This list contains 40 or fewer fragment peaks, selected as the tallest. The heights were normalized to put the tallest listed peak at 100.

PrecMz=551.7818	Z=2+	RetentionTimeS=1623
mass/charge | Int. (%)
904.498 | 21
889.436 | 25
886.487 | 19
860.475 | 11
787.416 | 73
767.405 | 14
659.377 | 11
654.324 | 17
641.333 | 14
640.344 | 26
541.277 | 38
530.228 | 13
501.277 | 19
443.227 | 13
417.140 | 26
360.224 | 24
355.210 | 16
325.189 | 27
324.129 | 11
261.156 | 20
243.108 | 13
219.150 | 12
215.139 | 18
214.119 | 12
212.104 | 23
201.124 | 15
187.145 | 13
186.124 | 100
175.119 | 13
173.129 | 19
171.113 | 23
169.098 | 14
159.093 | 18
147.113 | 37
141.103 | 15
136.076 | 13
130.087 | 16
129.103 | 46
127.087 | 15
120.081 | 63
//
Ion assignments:
  186.124 a2
  129.103 y1-H2O
  147.113 y1
  417.140 int. DDW
  889.436 y7
  360.224 y3
  261.156 y2
  159.093 imm. W
  130.087 y1-NH3
  530.228 int. DDWI
  214.119 b2
Possible identities:
* NVDDWIVNK 99%
Modifications: none
Molecular formula: C49H75N13O16
Error: +3.2 ppm
Explained intensity: 36%
Bond coverage: 4 of 8
Order not shown by the fragments: N1-V2, D3-I6
Probably co-isolated: LSNQPNLVFVGEHAK, charge 3, m/z 551.63; its peaks: b2 201.124, y3 355.210, b4 443.227, y5 541.277, y6 640.344, b6 654.324, b7 767.405

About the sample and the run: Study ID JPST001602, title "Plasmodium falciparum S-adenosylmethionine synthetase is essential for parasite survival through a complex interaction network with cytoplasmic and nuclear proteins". Experimental condition: organism: Plasmodium falciparum; strain: NF54; extract: streptavidin pull-down of biotinylated proteins; method: nanoLC-MS/MS Orbitrap Exploris 480 DDA positive mode. The proteins underwent trypsin digestion. These are HCD spectra.